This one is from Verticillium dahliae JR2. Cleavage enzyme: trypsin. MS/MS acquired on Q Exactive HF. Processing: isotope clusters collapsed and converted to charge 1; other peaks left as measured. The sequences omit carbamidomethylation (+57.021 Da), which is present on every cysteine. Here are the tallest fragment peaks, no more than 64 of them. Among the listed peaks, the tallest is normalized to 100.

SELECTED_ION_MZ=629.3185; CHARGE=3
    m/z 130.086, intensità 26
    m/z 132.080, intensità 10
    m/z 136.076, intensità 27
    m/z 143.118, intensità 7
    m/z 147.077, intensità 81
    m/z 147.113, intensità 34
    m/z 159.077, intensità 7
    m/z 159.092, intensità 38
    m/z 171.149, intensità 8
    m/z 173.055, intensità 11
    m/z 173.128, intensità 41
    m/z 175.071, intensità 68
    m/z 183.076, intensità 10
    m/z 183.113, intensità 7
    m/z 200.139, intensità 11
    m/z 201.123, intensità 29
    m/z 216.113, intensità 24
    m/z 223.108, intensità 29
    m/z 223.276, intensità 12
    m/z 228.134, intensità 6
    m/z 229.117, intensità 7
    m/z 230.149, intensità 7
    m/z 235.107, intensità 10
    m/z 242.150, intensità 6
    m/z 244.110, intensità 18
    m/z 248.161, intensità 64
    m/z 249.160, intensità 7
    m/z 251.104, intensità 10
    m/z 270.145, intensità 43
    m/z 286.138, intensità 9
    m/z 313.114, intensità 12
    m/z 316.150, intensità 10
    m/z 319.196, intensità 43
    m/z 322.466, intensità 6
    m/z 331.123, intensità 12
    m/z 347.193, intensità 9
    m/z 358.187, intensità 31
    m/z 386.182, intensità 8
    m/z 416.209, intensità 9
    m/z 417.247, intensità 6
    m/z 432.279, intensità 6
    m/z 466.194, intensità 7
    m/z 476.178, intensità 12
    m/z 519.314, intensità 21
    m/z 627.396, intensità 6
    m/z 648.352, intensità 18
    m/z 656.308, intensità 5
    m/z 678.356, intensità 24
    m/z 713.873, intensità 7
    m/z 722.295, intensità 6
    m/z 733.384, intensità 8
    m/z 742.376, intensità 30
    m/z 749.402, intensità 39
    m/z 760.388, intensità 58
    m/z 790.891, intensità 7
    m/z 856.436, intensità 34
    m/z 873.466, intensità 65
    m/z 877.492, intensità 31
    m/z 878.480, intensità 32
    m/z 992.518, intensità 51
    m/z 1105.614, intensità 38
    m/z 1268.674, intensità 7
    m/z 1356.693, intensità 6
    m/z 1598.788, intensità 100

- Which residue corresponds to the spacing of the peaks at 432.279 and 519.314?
  The gap is 87.035, which matches serine (S), residue mass 87.032.

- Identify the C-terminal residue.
  Lysine, symbol K.

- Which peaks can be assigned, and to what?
  y15 1598.788, a2 147.077, b2 175.071, y2 248.161, y9 992.518, y3 319.196, b3-H2O 270.145, internal SL-CO 173.128, y7 749.402, y10 1105.614, y16++ 856.436, y1 147.113, y8 877.492, y14++ 742.376, internal SL 201.123, internal SY-CO 223.108, Imm-Y 136.076, y1-NH3 130.086, y12++ 678.356, y5 519.314, y6 648.352, internal DGAS 331.123, internal DG 173.055, internal SY 251.104, internal SLD 316.150, internal LDG 286.138, y14-H2O++ 733.384, y2-H2O 230.149, internal LD 229.117, y15-H2O++ 790.891, y13++ 713.873, y11 1268.674, internal AS 159.077, internal SL-H2O 183.113, y4 432.279

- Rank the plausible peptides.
  SSLDGASYLDKTESLATK, very strong

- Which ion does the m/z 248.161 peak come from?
  m/z 248.161 is labelled y2, which refers to the last 2 residues (TK), charge 1+.

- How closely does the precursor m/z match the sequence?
  Using the theoretical m/z of 629.3178, one obtains an error of +1.1 ppm.

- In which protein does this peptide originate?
  Glucose-6-phosphate 1-epimerase (BJF96_g875, A0A2J8CG82), residues 198 to 215.

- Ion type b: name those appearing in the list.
  b2.